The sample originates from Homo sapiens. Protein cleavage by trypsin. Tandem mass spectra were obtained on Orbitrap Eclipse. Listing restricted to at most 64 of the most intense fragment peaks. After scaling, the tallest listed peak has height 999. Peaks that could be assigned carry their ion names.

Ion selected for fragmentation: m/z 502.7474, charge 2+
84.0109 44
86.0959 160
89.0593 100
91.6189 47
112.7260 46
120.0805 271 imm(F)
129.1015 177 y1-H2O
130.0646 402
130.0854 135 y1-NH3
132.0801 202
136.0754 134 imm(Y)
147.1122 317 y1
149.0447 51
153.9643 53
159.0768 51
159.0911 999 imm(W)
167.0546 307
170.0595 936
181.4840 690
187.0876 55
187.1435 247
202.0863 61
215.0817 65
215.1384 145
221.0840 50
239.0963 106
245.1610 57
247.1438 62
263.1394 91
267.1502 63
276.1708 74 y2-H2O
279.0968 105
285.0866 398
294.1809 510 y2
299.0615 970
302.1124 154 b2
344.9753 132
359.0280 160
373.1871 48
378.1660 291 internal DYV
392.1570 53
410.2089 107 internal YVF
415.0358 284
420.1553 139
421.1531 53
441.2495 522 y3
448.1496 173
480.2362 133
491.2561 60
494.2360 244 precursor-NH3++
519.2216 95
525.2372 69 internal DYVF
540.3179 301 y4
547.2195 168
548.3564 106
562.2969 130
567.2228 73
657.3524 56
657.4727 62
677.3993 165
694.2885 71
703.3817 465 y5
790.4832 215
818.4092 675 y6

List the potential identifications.
WDYVFFK
Estimated confidence: confident, 99%